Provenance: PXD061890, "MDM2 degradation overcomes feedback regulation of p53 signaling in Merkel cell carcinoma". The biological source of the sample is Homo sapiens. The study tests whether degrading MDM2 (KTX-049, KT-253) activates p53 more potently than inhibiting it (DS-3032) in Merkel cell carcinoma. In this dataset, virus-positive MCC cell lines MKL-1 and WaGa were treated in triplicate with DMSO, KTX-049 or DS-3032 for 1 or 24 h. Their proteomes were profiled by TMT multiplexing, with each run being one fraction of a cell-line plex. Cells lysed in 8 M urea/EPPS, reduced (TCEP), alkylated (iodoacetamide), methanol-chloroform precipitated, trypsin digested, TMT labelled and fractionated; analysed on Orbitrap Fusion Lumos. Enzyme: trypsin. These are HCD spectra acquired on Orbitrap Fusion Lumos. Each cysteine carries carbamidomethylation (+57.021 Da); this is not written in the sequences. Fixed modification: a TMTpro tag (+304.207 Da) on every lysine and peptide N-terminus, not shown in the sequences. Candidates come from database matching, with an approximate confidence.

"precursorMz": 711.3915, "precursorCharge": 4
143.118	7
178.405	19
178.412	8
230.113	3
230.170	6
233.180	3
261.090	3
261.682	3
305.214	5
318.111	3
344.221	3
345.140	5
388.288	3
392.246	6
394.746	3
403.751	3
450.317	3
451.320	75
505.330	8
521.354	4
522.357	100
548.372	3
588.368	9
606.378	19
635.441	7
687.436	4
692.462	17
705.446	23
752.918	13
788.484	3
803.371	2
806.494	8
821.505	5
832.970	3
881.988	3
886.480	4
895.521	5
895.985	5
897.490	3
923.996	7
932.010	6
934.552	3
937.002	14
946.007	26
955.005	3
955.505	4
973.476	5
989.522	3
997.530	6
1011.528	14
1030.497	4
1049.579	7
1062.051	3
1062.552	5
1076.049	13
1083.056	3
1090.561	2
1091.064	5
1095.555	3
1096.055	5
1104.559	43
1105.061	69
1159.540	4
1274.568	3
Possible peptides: {"SITVTQDEGIRPSTTMEGLAK": "99%"}
Chemical formula: C109[13C]14H210N28[15N]4O41S; Theoretical neutral mass: 2841.5403 Da; Precursor mass error: -1.2 ppm; Matched intensity: 80%; Cleavages seen: 15 of 20; Protein match: 3-ketoacyl-CoA thiolase, peroxisomal (ACAA1, P09110); Taxon: Homo sapiens; Precursor neutral mass: 2841.537 Da
Peak labels: int(TQ) at 230.11, int(ME) at 261.09, y2++ at 261.68, whole tag at 305.21, int(MEG) at 318.11, int(TQD) at 345.14, b1 at 392.25, y1 at 451.32, b2 at 505.33, y2 at 522.36, b3-H2O at 588.37, b3 at 606.38, y3 at 635.44, b4-H2O at 687.44, y4 at 692.46, b4 at 705.45, b11++ at 752.92, b5-H2O at 788.48, b5 at 806.49, y5 at 821.51, y13++ at 832.97, b14-H2O++ at 886.48, y14++ at 897.49, b6 at 934.55, b15-H2O++ at 937.00, b15++ at 946.01, y15++ at 955.01, y15++ M+1 at 955.51, b16++ at 1011.53, b7 at 1049.58, b17++ at 1076.05, b18-H2O++ at 1095.56, b18-NH3++ at 1096.06, b18++ at 1104.56, b18++ M+1 at 1105.06